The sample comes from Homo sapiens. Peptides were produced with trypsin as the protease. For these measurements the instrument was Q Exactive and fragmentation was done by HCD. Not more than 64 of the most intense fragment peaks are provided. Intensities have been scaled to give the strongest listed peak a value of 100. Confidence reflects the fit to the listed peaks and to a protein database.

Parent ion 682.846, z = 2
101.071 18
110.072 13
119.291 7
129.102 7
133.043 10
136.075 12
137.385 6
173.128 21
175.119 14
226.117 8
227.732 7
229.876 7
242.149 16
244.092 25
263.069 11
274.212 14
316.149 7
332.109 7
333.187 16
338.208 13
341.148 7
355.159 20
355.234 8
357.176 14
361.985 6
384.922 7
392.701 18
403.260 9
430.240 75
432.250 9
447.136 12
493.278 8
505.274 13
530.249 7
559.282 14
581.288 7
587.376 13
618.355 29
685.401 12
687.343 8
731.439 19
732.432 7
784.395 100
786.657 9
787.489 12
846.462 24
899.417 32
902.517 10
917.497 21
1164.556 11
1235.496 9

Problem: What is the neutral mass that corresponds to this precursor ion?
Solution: In daltons, 1363.677, from (m/z − 1.00728) × 2.

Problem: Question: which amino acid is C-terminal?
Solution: It is arginine (R).

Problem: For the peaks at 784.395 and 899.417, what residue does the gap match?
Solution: Observed difference: 115.022. Matching residue: aspartate (D). Residue mass: 115.027.

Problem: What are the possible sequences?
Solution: [-17.0265]-QLLQDPQEPSAR - high

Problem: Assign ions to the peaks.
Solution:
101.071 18 imm Q
110.072 13 unassigned
119.291 7 unassigned
129.102 7 unassigned
133.043 10 unassigned
136.075 12 unassigned
137.385 6 unassigned
173.128 21 unassigned
175.119 14 y1
226.117 8 unassigned
227.732 7 unassigned
229.876 7 unassigned
242.149 16 unassigned
244.092 25 unassigned
263.069 11 unassigned
274.212 14 unassigned
316.149 7 unassigned
332.109 7 unassigned
333.187 16 y3
338.208 13 b3
341.148 7 unassigned
355.159 20 internal PQE
355.234 8 internal LLQ
357.176 14 internal LQD
361.985 6 unassigned
384.922 7 unassigned
392.701 18 y7(2+)
403.260 9 unassigned
430.240 75 y4
432.250 9 unassigned
447.136 12 unassigned
493.278 8 unassigned
505.274 13 unassigned
530.249 7 unassigned
559.282 14 y5
581.288 7 b5
587.376 13 unassigned
618.355 29 unassigned
685.401 12 unassigned
687.343 8 y6
731.439 19 unassigned
732.432 7 unassigned
784.395 100 y7
786.657 9 unassigned
787.489 12 unassigned
846.462 24 unassigned
899.417 32 y8
902.517 10 unassigned
917.497 21 unassigned
1164.556 11 unassigned
1235.496 9 unassigned

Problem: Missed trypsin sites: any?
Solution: No missed cleavages.